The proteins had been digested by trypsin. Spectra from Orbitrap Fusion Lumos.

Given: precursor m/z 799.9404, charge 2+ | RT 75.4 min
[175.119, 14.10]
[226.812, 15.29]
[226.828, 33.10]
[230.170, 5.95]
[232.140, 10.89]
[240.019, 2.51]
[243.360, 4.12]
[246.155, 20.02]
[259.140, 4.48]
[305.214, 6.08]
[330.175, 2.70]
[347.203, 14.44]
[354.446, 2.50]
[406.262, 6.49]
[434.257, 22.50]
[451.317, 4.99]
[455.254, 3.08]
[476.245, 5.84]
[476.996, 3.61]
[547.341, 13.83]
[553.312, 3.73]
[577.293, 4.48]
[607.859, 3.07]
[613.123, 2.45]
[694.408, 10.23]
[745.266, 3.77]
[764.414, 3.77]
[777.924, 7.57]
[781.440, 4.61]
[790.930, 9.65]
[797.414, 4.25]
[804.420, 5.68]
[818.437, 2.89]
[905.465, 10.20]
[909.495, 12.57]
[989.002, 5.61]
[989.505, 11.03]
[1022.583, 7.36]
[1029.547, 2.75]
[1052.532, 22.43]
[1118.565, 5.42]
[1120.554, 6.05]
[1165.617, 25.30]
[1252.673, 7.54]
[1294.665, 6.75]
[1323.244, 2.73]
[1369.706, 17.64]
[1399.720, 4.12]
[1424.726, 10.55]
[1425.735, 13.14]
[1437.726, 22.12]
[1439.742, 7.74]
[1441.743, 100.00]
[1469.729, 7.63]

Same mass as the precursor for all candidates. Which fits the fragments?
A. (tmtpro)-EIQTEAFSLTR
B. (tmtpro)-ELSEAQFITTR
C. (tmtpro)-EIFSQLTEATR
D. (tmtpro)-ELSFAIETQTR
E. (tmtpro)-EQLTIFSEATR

C ((tmtpro)-EIFSQLTEATR).

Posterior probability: 99%
Peaks accounted for:
* 175.12 = y1
* 259.14 = y2-NH3
* 305.21 = intact tag
* 330.18 = y3-NH3
* 347.20 = y3
* 406.26 = a1
* 434.26 = b1
* 476.25 = y4
* 547.34 = b2
* 577.29 = y5
* 694.41 = b3
* 781.44 = b4
* 790.93 = parent-H2O²⁺
* 818.44 = y7
* 905.47 = y8
* 909.50 = b5
* 1022.58 = b6
* 1052.53 = y9
* 1165.62 = y10
* 1252.67 = b8